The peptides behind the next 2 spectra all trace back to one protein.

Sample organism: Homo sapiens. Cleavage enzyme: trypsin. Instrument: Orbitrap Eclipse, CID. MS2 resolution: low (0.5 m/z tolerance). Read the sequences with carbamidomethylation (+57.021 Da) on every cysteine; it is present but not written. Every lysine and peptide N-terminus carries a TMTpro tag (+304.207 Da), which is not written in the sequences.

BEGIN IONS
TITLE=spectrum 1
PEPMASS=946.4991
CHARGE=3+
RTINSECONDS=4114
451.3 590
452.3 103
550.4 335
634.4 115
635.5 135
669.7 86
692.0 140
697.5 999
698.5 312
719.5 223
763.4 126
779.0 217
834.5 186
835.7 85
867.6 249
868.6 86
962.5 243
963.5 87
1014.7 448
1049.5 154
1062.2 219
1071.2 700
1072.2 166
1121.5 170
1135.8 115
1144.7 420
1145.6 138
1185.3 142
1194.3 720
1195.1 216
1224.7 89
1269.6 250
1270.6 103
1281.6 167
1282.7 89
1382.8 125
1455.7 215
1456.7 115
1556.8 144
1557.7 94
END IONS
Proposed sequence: TEVEAGASGYSVTGGGDQGIFVK, probability 99%
Ions assigned: y1 451.3; y1 iso1 452.3; y2 550.4; b3 634.4; b10^2 635.5; y11^2 692.0; y3 697.5; y3 iso1 698.5; b12-H2O^2 719.5; b4 763.4; b13^2 779.0; b5 834.5; b5 iso1 835.7; y5 867.6; y5 iso1 868.6; b7 962.5; b7 iso1 963.5; b19^2 1014.7; b8 1049.5; b20-H2O^2 1062.2; b20^2 1071.2; b21-H2O^2 1135.8; b21^2 1144.7; b22-H2O^2 1185.3; b22^2 1194.3; y9 1224.7; b10 1269.6; b10 iso1 1270.6; y10 1281.6; y10 iso1 1282.7; y11 1382.8; b12 1455.7; b12 iso1 1456.7; b13 1556.8; b13 iso1 1557.7

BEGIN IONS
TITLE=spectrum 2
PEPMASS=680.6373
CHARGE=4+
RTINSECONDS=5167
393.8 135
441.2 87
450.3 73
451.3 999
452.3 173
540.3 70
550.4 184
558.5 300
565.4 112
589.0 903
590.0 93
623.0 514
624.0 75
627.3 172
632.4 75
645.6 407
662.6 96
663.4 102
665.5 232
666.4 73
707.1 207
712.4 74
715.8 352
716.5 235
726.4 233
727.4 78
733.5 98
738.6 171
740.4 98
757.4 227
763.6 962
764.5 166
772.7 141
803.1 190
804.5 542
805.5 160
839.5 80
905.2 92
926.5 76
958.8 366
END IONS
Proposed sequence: VEVTAPDVEVSLPSVEVDVK, probability 99%
Ions assigned: y1 451.3; y1 iso1 452.3; y7^2 540.3; y2 550.4; b8^2 558.5; y8^2 589.0; b9^2 623.0; b3 632.4; y9^2 645.6; b10-H2O^2 663.4; y3 665.5; y3 iso1 666.4; b11-H2O^2 707.1; b11^2 715.8; b4 733.5; y11^2 738.6; b12-H2O^2 763.6; y4 764.5; b12^2 772.7; y12^2 803.1; b5 804.5; b5 iso1 805.5; b15-H2O^2 905.2; y15^2 958.8

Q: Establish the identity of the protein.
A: Protein AHNAK2 (AHNAK2, Q8IVF2).